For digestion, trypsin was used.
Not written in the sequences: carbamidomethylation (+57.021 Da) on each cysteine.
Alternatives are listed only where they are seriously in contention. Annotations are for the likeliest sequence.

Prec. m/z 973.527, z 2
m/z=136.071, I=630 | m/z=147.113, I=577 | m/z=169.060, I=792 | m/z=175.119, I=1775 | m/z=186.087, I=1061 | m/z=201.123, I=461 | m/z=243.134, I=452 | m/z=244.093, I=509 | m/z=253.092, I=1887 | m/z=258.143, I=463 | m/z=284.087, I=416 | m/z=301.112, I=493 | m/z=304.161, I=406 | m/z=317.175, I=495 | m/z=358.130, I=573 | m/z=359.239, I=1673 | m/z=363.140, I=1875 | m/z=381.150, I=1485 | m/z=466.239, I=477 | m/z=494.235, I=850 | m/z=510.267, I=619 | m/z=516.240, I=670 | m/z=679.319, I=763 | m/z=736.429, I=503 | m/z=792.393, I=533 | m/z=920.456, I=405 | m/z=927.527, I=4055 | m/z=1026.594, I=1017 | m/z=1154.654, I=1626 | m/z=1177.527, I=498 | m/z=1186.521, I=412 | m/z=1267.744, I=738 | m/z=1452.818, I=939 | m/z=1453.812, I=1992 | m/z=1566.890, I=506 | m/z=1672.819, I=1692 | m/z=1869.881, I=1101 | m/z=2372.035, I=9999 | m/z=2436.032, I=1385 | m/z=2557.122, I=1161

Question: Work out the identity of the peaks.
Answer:
ion	m/z
y1	175.119
internal GQ	186.087
internal DQ	244.093
b2	253.092
internal LGS	258.143
y3	359.239
b3-H2O	363.140
b3	381.150
a4	466.239
b4	494.235
b9 2+	510.267
b6	679.319
b7	792.393
b8	920.456
y9	927.527
y10	1026.594
y11	1154.654
y12	1267.744
y14	1452.818

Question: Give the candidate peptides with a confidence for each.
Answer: HDQIGQIQVPLGSVDLAR, probability 99%

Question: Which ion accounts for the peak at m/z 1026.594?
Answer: The peak at m/z 1026.594 is y10: the last 10 residues (VPLGSVDLAR), charge 1+.

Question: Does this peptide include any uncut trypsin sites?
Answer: Missed cleavages: none.

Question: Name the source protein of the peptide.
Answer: Synaptotagmin (A0A3Q0KTW8), residues 234 to 251 (other genes whose proteins hold it: 1).